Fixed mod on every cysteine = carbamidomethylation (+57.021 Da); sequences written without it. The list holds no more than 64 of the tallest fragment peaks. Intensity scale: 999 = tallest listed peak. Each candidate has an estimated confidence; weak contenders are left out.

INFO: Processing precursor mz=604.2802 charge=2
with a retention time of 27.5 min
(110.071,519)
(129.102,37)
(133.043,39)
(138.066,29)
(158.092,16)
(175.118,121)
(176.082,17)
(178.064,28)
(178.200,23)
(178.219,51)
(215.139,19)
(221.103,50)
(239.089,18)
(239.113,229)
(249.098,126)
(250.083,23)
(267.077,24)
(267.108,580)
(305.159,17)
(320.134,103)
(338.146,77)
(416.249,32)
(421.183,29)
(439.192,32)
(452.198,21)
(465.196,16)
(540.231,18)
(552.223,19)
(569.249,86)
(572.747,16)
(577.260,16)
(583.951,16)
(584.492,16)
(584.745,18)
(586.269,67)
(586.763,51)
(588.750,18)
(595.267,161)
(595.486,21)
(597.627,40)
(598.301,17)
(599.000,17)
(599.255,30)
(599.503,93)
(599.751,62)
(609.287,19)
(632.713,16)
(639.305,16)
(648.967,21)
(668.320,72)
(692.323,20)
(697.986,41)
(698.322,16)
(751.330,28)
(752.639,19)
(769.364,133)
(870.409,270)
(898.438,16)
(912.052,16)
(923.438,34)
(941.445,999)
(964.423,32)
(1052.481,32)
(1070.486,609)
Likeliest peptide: HEATTVSCFR (prob. 0.99)
PTMs: only the fixed ones
Elemental formula: C50H78N16O17S
Monoisotopic mass: 1206.5452 Da
Precursor mass error: +0.6 ppm
Intensity explained: 80%
Backbone bonds with an ion: 7 of 9
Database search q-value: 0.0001
Precursor neutral mass: 1206.546 Da
Order not shown by the fragments: S7-F9
Peak assignments:
y1+	175.118
y4+	569.249
y5+	668.320
y6+	769.364
y7+	870.409
y8+	941.445
y9+	1070.486
b2+	267.108
b3+	338.146
b4+	439.192
b5+	540.231
b6+	639.305
y1-NH3+	158.092
y2-NH3+	305.159
y3-NH3+	465.196
y4-NH3+	552.223
y8-H2O+	923.438
y9-H2O+	1052.481
b2-H2O+	249.098
b3-H2O+	320.134
b4-H2O+	421.183
a2+	239.113
parent-H2O++	595.267
imm(H)	110.071
imm(C(cam))	133.043

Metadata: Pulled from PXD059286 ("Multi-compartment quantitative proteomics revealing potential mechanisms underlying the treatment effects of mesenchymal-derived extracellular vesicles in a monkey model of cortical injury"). The sample originates from Macaca mulatta. Conditions of this sample: material: depleted plasma; health: cortical injury of primary motor cortex; time: 14 days after injury (before second infusion). Proteolytic enzyme: trypsin. Run on Orbitrap Fusion Lumos, fragmented with HCD.